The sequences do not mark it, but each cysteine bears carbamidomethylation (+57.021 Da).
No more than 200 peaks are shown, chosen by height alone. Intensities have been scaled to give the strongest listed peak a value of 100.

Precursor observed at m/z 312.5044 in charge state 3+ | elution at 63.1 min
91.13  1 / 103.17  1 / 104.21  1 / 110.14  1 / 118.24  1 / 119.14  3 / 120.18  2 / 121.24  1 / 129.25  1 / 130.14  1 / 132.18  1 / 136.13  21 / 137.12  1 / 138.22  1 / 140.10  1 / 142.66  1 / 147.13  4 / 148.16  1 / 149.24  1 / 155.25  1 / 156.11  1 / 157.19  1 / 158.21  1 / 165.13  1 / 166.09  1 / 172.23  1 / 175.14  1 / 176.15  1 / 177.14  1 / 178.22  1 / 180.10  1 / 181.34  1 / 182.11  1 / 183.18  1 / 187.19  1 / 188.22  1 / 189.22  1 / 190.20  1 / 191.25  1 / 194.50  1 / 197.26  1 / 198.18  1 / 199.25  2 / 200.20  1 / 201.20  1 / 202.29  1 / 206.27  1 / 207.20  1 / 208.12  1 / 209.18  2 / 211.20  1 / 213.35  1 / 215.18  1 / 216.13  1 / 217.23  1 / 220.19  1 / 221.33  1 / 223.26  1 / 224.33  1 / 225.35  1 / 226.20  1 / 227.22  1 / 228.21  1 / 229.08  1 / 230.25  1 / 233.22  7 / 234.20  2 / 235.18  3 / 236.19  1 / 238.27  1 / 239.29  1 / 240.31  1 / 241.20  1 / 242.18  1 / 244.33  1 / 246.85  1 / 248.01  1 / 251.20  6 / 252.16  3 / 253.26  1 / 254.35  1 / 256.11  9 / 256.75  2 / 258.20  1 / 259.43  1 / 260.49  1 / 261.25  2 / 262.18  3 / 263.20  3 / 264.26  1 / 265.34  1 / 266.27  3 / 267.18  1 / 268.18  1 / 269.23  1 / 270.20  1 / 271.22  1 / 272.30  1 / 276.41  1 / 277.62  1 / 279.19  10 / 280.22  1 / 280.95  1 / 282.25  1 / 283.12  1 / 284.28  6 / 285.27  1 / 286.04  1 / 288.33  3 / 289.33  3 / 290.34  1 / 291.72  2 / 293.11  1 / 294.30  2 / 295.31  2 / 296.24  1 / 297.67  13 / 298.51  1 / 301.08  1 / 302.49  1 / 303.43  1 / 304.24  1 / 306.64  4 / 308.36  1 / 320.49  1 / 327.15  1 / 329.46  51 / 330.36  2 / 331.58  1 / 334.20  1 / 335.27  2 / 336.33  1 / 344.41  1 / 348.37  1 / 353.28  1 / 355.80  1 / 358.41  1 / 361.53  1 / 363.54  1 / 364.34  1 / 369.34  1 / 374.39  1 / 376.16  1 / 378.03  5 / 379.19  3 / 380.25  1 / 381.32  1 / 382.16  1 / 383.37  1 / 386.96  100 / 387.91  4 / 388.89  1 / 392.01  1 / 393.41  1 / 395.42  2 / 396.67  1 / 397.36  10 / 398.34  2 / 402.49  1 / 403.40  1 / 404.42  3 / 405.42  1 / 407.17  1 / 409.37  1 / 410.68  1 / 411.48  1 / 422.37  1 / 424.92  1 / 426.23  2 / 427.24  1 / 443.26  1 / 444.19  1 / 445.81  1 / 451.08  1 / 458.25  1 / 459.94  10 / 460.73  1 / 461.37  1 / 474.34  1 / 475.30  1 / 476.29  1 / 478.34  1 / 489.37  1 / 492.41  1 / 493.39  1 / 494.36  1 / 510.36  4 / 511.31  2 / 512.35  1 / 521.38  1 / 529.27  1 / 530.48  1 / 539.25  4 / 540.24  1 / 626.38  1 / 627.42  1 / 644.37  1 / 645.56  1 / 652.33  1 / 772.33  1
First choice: YDFIIHK (confidence 0.99)
Chemical formula: C46H66N10O11 | Explained intensity: 61% | Bond coverage: 6 of 6 | Protein: HSac2 domain-containing protein (CGI_10014127, K1PH90) | Taxon: Magallana gigas | Order taken from the database: none
Labelled peaks: 386.96 (y6^2) | 329.46 (y5^2) | 136.13 (immonium Y) | 279.19 (b2) | 397.36 (y3) | 256.11 (y4^2) | 251.20 (a2) | 284.28 (y2) | 539.25 (b4) | 147.13 (y1) | 510.36 (y4) | 266.27 (y2-H2O) | 398.34 (y3 M+1) | 199.25 (y3^2) | 540.24 (b4 M+1)

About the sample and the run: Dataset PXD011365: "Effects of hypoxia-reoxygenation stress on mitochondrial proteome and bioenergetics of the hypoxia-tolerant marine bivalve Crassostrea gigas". Sample from Magallana gigas. Experimental condition: material: gill mitochondria; extract: phosphoprotein-enriched mitochondrial proteins. Digested with trypsin. Precursor fragmentation: CID. MS2 resolution: low (0.5 m/z tolerance).